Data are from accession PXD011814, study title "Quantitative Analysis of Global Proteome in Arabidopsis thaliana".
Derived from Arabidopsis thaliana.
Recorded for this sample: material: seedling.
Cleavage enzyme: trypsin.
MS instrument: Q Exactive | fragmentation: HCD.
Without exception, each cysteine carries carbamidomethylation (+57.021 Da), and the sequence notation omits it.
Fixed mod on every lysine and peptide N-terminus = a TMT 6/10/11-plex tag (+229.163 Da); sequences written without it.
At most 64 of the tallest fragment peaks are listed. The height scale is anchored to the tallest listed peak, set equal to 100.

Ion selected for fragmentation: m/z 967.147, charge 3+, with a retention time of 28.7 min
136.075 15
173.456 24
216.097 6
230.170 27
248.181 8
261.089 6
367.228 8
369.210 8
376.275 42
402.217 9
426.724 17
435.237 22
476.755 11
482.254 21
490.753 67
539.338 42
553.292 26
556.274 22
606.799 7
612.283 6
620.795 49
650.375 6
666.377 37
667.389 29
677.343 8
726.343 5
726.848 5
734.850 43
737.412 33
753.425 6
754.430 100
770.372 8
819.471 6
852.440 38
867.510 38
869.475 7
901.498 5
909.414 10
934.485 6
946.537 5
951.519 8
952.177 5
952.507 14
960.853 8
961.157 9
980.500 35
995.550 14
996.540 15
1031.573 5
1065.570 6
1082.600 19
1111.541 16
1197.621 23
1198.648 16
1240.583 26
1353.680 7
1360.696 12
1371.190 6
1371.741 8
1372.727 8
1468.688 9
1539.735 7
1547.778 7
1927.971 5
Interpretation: HDAIADQMEIDAYDSQISQYK (prob. 0.99)
Mods: only the fixed ones
Molecular formula: C120[13C]8H197N29[15N]2O43S
Theoretical neutral mass: 2898.4111 Da
Explained intensity: 77%
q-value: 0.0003
Order not shown by the fragments: S15-Q16, S18-Q19
Interpreted peaks:
136.075 15 imm(Y)
173.456 24 ?
216.097 6 internal SQ
230.170 27 tag ion
248.181 8 ?
261.089 6 internal ME
367.228 8 b1
369.210 8 b5^2
376.275 42 y1
402.217 9 ?
426.724 17 b6^2
435.237 22 ?
476.755 11 ?
482.254 21 b2
490.753 67 b7^2
539.338 42 y2
553.292 26 b3
556.274 22 b8^2
606.799 7 ?
612.283 6 b9-NH3^2
620.795 49 b9^2
650.375 6 y3-NH3
666.377 37 b4
667.389 29 ?
677.343 8 b10^2
726.343 5 b11-NH3^2
726.848 5 b11-NH3^2 M+1
734.850 43 b11^2
737.412 33 b5
753.425 6 ?
754.430 100 y4
770.372 8 b12^2
819.471 6 ?
852.440 38 b6
867.510 38 y5
869.475 7 ?
901.498 5 ?
909.414 10 b14^2
934.485 6 ?
946.537 5 ?
951.519 8 ?
952.177 5 ?
952.507 14 a7
960.853 8 ?
961.157 9 ?
980.500 35 b7
995.550 14 ?
996.540 15 ?
1031.573 5 ?
1065.570 6 y7-NH3
1082.600 19 y7
1111.541 16 b8
1197.621 23 y8
1198.648 16 ?
1240.583 26 b9
1353.680 7 ?
1360.696 12 y9
1371.190 6 ?
1371.741 8 ?
1372.727 8 ?
1468.688 9 b11
1539.735 7 b12
1547.778 7 ?
1927.971 5 ?